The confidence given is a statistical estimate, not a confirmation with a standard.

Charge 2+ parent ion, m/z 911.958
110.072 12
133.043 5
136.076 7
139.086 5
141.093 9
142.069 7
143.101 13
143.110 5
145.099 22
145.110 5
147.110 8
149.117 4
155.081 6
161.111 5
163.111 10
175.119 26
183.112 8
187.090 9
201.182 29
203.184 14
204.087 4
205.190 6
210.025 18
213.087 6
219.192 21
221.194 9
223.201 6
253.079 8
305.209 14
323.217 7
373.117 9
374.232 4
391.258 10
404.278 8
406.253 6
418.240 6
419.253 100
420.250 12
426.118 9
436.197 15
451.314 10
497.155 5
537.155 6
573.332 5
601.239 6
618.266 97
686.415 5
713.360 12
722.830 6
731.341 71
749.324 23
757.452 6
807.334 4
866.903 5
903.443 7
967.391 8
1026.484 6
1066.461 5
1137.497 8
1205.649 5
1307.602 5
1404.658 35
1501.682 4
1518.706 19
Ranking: {"[iTRAQ8plex]-NPGLAVAYDGPC[Carbamidomethyl]ER": "99%"}
Mods: an iTRAQ 8-plex tag on the N-terminus and carbamidomethylation on C12 | Calculated mass: 1821.8986 Da | Matched intensity: 40% | Protein match: KPI2 (I3RMR8) | Protein positions: 206-219 | Measured neutral mass: 1821.901 Da | Stretches of unproven order: A7-D9, G10-E13
Annotated peaks:
419.253,b1+
618.266,y5+
1404.658,y13+
175.119,y1+
391.258,a1+
1137.497,y10+
967.391,y8+
903.443,parent-NH3++
136.076,immonium Y
757.452,b5+
601.239,y5-NH3+
1066.461,y9+
1205.649,b9+
686.415,b4+
133.043,immonium C(cam)
1307.602,y12+
573.332,b3+

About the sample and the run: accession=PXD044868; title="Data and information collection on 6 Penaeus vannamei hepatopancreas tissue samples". Sample source (organism): Penaeus vannamei. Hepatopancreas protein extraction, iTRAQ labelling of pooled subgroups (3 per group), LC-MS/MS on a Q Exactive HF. Sample details: material: hepatopancreas; treatment: white spot syndrome virus infection; time: 12 h post infection. Cleavage enzyme: trypsin. Note that the instrument was Q Exactive HF.